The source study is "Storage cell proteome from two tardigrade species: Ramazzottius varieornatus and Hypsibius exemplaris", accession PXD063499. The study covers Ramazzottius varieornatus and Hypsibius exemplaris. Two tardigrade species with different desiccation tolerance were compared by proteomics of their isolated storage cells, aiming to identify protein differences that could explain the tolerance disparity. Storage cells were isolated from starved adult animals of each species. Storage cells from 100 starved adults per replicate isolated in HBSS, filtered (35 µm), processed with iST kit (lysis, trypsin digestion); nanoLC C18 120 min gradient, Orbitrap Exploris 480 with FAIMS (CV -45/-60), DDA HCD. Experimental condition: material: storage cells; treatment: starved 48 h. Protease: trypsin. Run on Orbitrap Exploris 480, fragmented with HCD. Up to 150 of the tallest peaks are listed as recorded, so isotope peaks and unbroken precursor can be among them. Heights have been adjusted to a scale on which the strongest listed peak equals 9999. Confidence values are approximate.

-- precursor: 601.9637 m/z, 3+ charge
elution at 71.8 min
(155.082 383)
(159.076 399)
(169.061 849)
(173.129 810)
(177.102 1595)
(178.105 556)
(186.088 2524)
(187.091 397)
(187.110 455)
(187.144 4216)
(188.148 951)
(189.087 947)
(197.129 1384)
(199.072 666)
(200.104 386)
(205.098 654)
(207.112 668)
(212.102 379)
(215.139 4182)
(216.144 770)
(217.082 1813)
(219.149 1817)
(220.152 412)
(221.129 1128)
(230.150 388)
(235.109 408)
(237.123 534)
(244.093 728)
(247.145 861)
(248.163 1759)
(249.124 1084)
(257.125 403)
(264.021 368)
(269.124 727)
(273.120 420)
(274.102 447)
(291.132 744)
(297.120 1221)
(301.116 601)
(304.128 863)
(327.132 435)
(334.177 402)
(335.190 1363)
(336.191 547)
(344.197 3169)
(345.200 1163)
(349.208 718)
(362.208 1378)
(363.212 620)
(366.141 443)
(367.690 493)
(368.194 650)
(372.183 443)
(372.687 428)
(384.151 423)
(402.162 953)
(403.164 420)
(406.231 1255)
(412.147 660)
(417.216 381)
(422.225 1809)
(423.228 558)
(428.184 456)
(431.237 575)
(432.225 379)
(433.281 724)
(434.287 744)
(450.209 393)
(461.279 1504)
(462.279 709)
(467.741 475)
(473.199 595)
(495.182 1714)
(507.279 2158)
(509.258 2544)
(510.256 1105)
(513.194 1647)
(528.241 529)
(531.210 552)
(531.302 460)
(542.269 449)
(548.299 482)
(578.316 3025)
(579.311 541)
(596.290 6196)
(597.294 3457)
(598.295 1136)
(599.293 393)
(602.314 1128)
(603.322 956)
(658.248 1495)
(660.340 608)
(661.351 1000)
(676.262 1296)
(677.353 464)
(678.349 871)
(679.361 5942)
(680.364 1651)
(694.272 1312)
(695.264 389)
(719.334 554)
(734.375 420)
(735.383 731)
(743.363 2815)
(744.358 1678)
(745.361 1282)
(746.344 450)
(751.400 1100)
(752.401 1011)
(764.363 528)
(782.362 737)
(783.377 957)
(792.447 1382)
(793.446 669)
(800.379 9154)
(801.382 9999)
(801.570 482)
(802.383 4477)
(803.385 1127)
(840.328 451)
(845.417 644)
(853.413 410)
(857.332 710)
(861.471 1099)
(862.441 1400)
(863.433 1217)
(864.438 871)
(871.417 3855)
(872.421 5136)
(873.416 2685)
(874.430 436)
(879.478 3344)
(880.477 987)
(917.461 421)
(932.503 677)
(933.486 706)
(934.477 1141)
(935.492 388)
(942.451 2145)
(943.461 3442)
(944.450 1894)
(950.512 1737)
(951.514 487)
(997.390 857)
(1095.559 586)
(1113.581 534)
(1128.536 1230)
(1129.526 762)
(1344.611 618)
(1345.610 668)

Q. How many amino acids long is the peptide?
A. Its length is 18 residues.

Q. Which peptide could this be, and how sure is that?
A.
* ITFVSEGQAAGFSSSSTK: 99%

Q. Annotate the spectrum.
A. a2 at 187.14, a2 isotope at 188.15, b2-H2O at 197.13, int(AAG) at 200.10, b2 at 215.14, b2 isotope at 216.14, y2-H2O at 230.15, y2 at 248.16, int(GQA) at 257.13, int(SEG) at 274.10, int(FVS) at 334.18, y3 at 335.19, y3 isotope at 336.19, b3-H2O at 344.20, b3-H2O isotope at 345.20, b3 at 362.21, b3 isotope at 363.21, y7^2+ at 372.18, y7^2+ isotope at 372.69, int(SEGQ) at 402.16, int(SEGQ) isotope at 403.16, y4 at 422.23, y4 isotope at 423.23, a4 at 433.28, b4 at 461.28, b4 isotope at 462.28, y5 at 509.26, y6 at 596.29, y6 isotope at 597.29, y6 2nd isotope at 598.30, y6 3rd isotope at 599.29, b6 at 677.35, b7 at 734.38, y7 at 743.36, y8-H2O at 782.36, y8 at 800.38, y9-H2O at 853.41, b8 at 862.44, y9 at 871.42, y10 at 942.45

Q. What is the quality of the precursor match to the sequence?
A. Theoretical m/z 601.9635; mass error +0.3 ppm.

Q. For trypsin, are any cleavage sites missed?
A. Missed cleavages: none.

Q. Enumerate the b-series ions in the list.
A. b2, b3, b4, b6, b7 and b8.